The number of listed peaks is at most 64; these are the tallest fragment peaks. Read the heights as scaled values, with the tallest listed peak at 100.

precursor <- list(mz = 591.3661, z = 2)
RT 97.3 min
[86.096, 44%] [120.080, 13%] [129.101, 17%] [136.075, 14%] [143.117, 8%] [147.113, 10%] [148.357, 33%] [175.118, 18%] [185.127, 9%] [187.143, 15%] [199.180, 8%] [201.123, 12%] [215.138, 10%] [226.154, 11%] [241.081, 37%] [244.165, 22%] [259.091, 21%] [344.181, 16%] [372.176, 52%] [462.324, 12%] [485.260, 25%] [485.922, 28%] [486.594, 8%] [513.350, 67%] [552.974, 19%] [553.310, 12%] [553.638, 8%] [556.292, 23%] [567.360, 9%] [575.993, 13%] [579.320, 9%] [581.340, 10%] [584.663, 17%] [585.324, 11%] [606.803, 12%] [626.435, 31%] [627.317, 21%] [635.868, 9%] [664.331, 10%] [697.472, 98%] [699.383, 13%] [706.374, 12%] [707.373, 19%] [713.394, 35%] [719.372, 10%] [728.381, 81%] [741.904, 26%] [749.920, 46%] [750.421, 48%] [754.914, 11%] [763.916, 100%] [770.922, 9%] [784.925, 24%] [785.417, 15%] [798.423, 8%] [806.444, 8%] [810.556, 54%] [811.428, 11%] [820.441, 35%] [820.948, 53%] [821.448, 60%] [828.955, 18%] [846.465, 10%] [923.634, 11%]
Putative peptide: [Acetyl]-SELLAIPLKR - 99%
Modifications: acetylation on the N-terminus | Chemical formula: C54H96N14O15 | Calculated mass: 1180.7180 Da | Bond coverage: 6 of 9 | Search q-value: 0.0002
Assignments: [(175.118, "y1"), (513.350, "y4"), (626.435, "y5"), (697.472, "y6"), (810.556, "y7"), (923.634, "y8"), (462.324, "y8++"), (259.091, "b2"), (372.176, "b3"), (485.260, "b4"), (556.292, "b5"), (241.081, "b2-H2O"), (344.181, "a3"), (86.096, "imm(L/I)")]

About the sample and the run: Sample details: organism: Saccharomyces cerevisiae. Proteins were cut into peptides with trypsin. These are HCD spectra.